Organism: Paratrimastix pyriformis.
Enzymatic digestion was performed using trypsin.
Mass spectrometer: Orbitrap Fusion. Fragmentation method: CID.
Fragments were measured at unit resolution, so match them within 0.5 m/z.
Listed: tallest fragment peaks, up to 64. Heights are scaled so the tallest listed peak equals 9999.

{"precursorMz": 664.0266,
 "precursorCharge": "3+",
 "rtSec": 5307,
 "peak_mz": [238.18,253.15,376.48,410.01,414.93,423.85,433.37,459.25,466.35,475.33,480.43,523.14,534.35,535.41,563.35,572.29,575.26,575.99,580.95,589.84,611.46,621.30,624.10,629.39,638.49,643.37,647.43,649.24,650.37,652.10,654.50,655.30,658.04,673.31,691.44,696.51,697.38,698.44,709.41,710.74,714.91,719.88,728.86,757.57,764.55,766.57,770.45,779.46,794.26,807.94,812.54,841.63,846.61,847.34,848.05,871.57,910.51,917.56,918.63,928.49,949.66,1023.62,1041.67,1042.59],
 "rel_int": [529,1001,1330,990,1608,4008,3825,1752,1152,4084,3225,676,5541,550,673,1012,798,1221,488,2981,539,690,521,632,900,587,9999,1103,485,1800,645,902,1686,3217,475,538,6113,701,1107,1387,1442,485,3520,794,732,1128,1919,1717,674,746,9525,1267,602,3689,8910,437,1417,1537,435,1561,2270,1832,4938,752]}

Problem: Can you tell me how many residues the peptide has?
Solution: It has 14 residues.

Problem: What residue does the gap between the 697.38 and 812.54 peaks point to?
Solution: Gap of 115.16 observed, consistent with residue mass 115.03 for aspartate (D).

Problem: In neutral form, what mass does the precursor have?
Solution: Applying (m/z − 1.00728) × 3 yields 1989.058 Da.

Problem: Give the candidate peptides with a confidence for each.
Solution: {"[+229.1629]-NDLTPASLHDYTGK[+229.1629]": 0.99}

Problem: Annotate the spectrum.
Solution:
y1: 376.48
y2: 433.37
y3: 534.35
y4: 697.38
y5: 812.54
y6: 949.66
y6++: 475.33
y8++: 575.26
y12++: 766.57
b2: 459.25
b3: 572.29
b4: 673.31
b5: 770.45
b6: 841.63
b7: 928.49
b8: 1041.67
b9++: 589.84
b10++: 647.43
b11++: 728.86
b12++: 779.46
b13++: 807.94
y12-H2O++: 757.57
b4-H2O: 655.30
b7-H2O: 910.51
b8-H2O: 1023.62
b9-H2O++: 580.95
b10-H2O++: 638.49
b11-H2O++: 719.88
prec-H2O+++: 658.04
y3 13C: 535.41
y4 13C: 698.44
b8 13C: 1042.59

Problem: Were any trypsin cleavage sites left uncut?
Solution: The peptide contains none.